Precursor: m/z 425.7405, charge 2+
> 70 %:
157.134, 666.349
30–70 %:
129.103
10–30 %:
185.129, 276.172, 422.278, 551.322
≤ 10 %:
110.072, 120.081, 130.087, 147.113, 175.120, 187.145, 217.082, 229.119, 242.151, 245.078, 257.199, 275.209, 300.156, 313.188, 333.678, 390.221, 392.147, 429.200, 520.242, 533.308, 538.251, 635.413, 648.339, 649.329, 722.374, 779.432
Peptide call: AIDEFKK
Assignment confidence: very strong, 99%
Modified residues: none
Calculated mass: 849.4596 Da
Precursor mass error: +8.0 ppm
Intensity explained: 97%
Bonds covered: 6 of 6
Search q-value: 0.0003
Protein: ATP synthase subunit alpha (atpA, A0A4P6HP40)
Location: 492-498
Interpreted peaks:
147.11 y1
275.21 y2
422.28 y3
551.32 y4
666.35 y5
333.68 y5 2+
779.43 y6
390.22 y6 2+
185.13 b2
300.16 b3
429.20 b4
129.10 y1-H2O
130.09 y1-NH3
257.20 y2-H2O
533.31 y4-H2O
648.34 y5-H2O
649.33 y5-NH3
157.13 a2
217.08 DE-CO internal
229.12 ID internal
245.08 DE internal
276.17 FK internal
392.15 DEF internal
520.24 DEFK internal
120.08 Imm-F

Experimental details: Sample conditions: material: cells; genotype: wild type; treatment: electron donor: methanol; dose: 20 mM; medium: sulfate basal medium with cobalt and vitamin B12; time: mid-exponential phase. Proteins were subjected to digestion with trypsin. Fragmentation: HCD; instrument: Orbitrap Exploris 480.